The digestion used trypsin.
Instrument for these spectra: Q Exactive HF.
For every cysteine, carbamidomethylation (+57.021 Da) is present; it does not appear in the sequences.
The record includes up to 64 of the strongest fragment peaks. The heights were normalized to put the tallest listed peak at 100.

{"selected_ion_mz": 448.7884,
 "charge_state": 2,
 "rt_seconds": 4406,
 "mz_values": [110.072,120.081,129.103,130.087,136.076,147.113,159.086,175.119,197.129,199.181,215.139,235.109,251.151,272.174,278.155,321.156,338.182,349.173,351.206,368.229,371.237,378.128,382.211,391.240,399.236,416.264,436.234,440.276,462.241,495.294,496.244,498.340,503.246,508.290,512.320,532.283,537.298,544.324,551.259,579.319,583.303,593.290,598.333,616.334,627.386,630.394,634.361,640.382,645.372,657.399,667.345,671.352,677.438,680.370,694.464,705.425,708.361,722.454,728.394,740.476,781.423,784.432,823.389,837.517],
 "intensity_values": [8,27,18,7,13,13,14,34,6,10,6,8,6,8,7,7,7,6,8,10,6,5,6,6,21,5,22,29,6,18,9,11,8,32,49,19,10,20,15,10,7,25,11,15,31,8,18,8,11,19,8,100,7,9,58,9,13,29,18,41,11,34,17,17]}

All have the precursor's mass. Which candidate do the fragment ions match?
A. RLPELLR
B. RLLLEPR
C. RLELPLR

(C)

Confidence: high
Peak labels: 175.119 is y1, 498.340 is y4, 627.386 is y5, 740.476 is y6, 399.236 is b3, 512.320 is b4, 722.454 is b6, 368.229 is y3-NH3, 382.211 is b3-NH3, 495.294 is b4-NH3, 705.425 is b6-NH3, 371.237 is a3, 694.464 is a6, 440.276 is parent-NH3 2+